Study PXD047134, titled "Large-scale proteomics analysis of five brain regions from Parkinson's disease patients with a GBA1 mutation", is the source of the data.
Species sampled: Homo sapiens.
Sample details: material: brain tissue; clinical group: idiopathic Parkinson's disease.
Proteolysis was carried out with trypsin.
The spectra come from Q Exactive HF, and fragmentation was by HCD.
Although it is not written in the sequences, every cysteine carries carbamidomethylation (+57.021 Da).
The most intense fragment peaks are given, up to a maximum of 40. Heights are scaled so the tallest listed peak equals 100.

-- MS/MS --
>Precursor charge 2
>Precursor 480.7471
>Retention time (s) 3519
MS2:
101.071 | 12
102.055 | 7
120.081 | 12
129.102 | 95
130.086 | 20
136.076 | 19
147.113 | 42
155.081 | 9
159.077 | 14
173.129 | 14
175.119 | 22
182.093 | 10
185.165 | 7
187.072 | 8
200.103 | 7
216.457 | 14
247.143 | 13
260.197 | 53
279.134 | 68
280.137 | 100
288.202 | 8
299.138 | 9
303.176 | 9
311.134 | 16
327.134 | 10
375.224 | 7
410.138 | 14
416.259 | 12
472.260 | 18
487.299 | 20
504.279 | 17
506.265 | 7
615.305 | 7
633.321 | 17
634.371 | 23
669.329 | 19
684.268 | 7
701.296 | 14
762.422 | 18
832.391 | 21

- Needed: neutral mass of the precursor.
  Taking the proton mass 1.00728 off the m/z and then multiplying by 2 gives 959.480 Da.

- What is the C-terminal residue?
  The residue is lysine (K).

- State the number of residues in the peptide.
  7 residues.

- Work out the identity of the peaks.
  147.113,y1 +K
260.197,y2 +L
375.224,y3 +D
506.265,y4 +M
669.329,y5 +Y
832.391,y6 +Y
701.296,b5
129.102,y1-H2O
130.086,y1-NH3
684.268,b5-NH3
410.138,YMD internal
136.076,Imm-Y

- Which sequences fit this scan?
  1) KYYMDLK, 99%
Probably co-isolated: QAQFALQR (2+), giving y1 175.119, b2 200.103, y2 303.176, y3 416.259, y4 487.299, y5 634.371, y6 762.422